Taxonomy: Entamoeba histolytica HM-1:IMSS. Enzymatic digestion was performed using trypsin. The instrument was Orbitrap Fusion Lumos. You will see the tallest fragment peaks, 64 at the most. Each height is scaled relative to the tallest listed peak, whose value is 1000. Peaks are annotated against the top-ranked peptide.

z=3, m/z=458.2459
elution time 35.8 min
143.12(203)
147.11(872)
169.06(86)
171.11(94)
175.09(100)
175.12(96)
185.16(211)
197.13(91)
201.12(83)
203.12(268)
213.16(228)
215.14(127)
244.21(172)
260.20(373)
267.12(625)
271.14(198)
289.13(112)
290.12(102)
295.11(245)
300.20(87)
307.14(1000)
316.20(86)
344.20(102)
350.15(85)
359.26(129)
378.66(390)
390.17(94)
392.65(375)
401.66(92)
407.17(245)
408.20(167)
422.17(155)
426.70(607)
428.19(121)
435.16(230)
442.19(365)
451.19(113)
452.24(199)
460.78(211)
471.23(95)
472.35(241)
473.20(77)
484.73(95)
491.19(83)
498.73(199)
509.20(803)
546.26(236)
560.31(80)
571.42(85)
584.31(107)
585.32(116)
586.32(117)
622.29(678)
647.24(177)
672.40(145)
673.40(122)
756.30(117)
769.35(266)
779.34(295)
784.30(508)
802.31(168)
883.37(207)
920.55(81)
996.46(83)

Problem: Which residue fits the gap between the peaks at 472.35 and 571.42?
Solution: The gap equals 99.07 and corresponds to valine (V), which has a residue mass of 99.07.

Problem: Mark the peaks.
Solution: 147.11 = y1 +K, 260.20 = y2 +I, 359.26 = y3 +V, 472.35 = y4 +I, 571.42 = y5 +V, 920.55 = y8 +PDH, 460.78 = y8^2, 802.31 = b7, 401.66 = b7^2, 451.19 = b8^2 +V, 585.32 = y10-NH3^2, 169.06 = b2-H2O, 435.16 = b4-H2O, 647.24 = b6-H2O, 784.30 = b7-H2O, 392.65 = b7-H2O^2, 883.37 = b8-H2O, 442.19 = b8-H2O^2, 996.46 = b9-H2O, 498.73 = b9-H2O^2, 452.24 = precursor-H2O^3, 350.15 = internal HPD

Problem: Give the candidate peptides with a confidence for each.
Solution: {"EGEHPDHVIVIK": "very high, 99%"}
Likely co-fragmented peptide: M(ox)FLSDC(cam)K (2+, m/z 458.70): 295.11 = b2, 307.14 = y2, 408.20 = b3, 422.17 = y3, 509.20 = y4, 622.29 = y5, 769.35 = y6